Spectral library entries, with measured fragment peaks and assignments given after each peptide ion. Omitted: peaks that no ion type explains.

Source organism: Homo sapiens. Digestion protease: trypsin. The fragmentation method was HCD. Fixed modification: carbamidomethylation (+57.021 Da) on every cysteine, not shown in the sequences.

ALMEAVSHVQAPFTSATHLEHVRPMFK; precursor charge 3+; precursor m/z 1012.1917
104.05=281 imm. M
110.07=804 imm. H
157.13=393 a2
185.13=435 b2
225.10=300 internal SH
261.09=282 internal ME
316.17=206 b3
324.17=238 internal VSH
332.13=362 internal MEA
445.21=331 b4
452.23=154 internal SHVQ
488.25=163 a5
516.25=591 b5
522.27=467 y4
615.32=367 b6
647.35=323 y10^2
678.38=440 y5
697.87=169 y11^2
702.35=150 b7
777.44=277 y6
811.41=178 a8
821.40=291 b8-18
839.41=422 b8
914.50=650 y7
938.48=606 b9
939.97=149 b18^2
949.49=780 y16^2
985.01=469 y17^2
996.50=165 b19^2
1006.19=286 p-18^3
1006.51=676 p-17^3
1040.04=180 y18-18^2
1040.53=566 y18-17^2
1043.54=641 y8
1049.04=519 y18^2
1061.03=181 b20^2
1066.53=396 b10
1098.57=616 y19^2
1129.56=169 b21^2
1137.57=630 b11
1156.63=563 y9
1167.10=651 y20^2
1210.62=999 y21^2
1260.16=306 y22^2
1293.69=353 y10
1360.20=177 y24^2
1394.74=201 y11
1897.96=195 y16
Match confidence: firm, 99%